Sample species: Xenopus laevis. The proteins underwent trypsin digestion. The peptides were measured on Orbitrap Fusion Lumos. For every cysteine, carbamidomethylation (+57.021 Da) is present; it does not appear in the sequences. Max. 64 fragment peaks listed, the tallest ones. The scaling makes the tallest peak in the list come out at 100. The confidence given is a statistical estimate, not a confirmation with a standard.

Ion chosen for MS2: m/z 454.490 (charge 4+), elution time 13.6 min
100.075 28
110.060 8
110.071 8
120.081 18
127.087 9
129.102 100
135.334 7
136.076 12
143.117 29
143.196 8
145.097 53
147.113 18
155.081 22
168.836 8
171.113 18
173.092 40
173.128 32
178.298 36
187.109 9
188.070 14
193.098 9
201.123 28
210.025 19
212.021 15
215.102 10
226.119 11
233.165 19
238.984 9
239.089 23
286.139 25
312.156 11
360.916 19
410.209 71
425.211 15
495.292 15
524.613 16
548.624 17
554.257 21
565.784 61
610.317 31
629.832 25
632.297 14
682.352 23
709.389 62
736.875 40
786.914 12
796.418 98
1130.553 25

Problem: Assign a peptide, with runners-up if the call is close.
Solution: ATAVDVKPVDHKEYSR (99%)

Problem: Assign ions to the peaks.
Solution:
mz,ion
410.209,y6 2+
565.784,y9 2+
145.097,a2
173.092,b2
736.875,y12 2+
629.832,y10 2+
1130.553,y9
286.139,int AVD
682.352,y5
155.081,b2-H2O
554.257,y4
524.613,y13 3+
425.211,y3
136.076,imm. Y
312.156,int PVD
226.119,b3-H2O
110.071,imm. H

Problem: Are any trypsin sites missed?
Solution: Number missed: 1, directly after K12.

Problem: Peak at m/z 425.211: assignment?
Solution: m/z 425.211 is identified as y3, representing the last 3 residues (YSR), charge 1+.

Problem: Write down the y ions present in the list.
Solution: y3, y4, y5, y6, y9, y10, y12 and y13.